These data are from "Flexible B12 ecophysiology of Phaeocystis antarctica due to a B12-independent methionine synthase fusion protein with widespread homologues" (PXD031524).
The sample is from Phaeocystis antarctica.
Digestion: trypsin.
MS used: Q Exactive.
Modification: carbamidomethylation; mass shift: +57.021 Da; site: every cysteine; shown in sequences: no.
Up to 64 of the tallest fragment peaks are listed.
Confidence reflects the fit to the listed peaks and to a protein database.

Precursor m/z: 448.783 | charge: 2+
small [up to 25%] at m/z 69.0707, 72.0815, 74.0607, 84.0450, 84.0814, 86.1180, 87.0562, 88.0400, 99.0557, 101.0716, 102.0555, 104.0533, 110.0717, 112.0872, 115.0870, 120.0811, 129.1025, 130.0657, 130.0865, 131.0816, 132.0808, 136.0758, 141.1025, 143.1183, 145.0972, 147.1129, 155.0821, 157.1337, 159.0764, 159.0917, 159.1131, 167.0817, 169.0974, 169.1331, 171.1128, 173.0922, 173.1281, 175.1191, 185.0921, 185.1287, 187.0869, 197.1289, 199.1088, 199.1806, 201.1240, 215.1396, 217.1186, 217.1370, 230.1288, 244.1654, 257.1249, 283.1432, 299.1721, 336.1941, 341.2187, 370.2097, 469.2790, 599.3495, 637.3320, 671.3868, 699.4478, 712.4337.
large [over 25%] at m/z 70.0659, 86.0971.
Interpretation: IALGQAVPK
Confidence: fairly confident
Modifications: none
Molecular formula: C41H73N11O11
Explained intensity: 62%
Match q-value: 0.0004
Protein: 60S acidic ribosomal protein P1 (PANT1444_LOCUS2006, A0A7S0E2D2)
Location: 183-191
Taxon: Phaeocystis antarctica
Precursor neutral mass: 895.551 Da
Ion assignments:
70.0659,Imm-P
72.0815,Imm-V
84.0450,Imm-Q-NH3
84.0814,Imm-K-NH3
86.0971,Imm-L/I
101.0716,Imm-Q
129.1025,y1-H2O
130.0865,y1-NH3
143.1183,int(LG-CO)
147.1129,y1
157.1337,a2
169.1331,int(VP-CO)
171.1128,int(LG)
185.1287,b2
197.1289,int(VP)
244.1654,y2
257.1249,int(GQA)
299.1721,int(LGQ)
370.2097,int(ALGQ)
599.3495,y6
712.4337,y7